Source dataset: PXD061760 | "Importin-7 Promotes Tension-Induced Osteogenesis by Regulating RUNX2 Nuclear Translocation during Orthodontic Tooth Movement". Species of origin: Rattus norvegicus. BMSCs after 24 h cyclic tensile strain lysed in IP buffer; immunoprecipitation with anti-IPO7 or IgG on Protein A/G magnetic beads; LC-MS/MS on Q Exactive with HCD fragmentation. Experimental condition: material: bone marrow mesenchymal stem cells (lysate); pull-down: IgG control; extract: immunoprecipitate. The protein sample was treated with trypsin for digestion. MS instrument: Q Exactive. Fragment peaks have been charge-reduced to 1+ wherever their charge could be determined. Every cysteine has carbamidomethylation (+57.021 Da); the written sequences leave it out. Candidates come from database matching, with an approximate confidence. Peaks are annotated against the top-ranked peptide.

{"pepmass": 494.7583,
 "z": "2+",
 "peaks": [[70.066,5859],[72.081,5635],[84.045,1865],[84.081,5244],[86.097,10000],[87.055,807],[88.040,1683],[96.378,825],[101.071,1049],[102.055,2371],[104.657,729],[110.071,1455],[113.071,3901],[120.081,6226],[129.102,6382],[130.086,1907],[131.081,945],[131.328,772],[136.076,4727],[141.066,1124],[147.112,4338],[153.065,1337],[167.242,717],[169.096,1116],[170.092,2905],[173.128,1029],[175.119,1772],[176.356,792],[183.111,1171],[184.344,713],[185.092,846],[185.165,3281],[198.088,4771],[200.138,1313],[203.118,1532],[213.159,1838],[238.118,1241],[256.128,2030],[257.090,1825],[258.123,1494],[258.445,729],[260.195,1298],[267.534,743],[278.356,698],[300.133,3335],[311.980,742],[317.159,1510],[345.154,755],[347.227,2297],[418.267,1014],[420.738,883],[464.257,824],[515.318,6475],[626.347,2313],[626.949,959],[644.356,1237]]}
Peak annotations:
- y_1 +K, 147.11
- y_2 +L, 260.20
- y_3 +S, 347.23
- y_4 +A, 418.27
- y_5 +P, 515.32
- y_6 +E, 644.36
- b_1 +(+26)-N, 141.07
- b_2 +G, 198.09
- b_3 +F, 345.15
- y_1-H2O, 129.10
- y_1-NH3, 130.09
- y_6-H2O, 626.35
- a_1, 113.07
- a_2, 170.09
- a_3, 317.16
- internal PA, 169.10
- internal PAS-H2O, 238.12
- internal PAS, 256.13
- imm P, 70.07
- imm E-H2O, 84.05
- imm K-NH3, 84.08
- imm L/I, 86.10
- imm N, 87.06
- imm E, 102.06
- imm F, 120.08
Assignment: (+26)-NGFEPASLK (0.90)
Precursor error: -0.5 ppm
Matched intensity: 63%
Cleavages seen: 8 of 8
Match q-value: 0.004
Protein match: Myosin-9 (Myh9, Q62812)
Stretches of unproven order: none